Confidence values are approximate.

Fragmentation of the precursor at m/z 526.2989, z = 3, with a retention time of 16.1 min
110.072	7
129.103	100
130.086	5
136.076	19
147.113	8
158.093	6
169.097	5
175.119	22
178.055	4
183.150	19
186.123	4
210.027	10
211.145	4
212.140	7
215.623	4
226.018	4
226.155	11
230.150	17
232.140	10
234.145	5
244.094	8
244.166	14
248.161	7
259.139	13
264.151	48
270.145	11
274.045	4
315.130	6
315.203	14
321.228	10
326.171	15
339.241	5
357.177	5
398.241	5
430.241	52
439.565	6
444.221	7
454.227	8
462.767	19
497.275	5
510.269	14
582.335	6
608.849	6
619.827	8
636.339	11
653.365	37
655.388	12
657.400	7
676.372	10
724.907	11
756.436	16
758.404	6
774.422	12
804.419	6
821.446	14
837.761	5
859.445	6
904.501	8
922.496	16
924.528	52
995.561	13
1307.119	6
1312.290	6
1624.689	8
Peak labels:
y1 +R 175.119
y4 +PSA 430.241
y4^2 215.623
y5^2 +P 264.151
y6 +K 655.388
y7 +T 756.436
y9 +PA 924.528
y9^2 462.767
y10 +A 995.561
y12^2 +DQ 619.827
y13^2 +I 676.372
y14^2 +P 724.907
b2 +KP 226.155
b3 +I 339.241
b5 +DQ 582.335
b6 +A 653.365
b8 +PA 821.446
b9 +T 922.496
y1-17 158.093
y5-17 510.269
b3-18 321.228
b6-17 636.339
b8-17 804.419
b9-18 904.501
internal AP 169.097
internal PI-28 183.150
internal PI 211.145
internal TK-18 212.140
internal TK 230.150
internal DQ 244.094
internal PAT 270.145
internal DQA 315.130
internal PID 326.171
internal IDQ 357.177
internal PATK 398.241
internal PIDQ 454.227
Possible peptides:
  KPIDQAPATKPPSAR | 0.99
PTMs: none; Elemental formula: C69H117N21O21; Precursor mass error: +1.0 ppm; Intensity explained: 63%; Bonds covered: 10 of 14; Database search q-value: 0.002; Protein match: Ribosomal protein YmL11, mitochondrial (FUG_LOCUS55406, A0A2H3FNG9); Residues: 49-63; Species: Gibberella zeae; Observed mass: 1575.875 Da; Residues the ladder does not order: D4-Q5, P7-A8, P12-A14

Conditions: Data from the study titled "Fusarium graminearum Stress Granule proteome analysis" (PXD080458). Biological source: Fusarium graminearum. For digestion, trypsin was used. MS instrument: Q Exactive.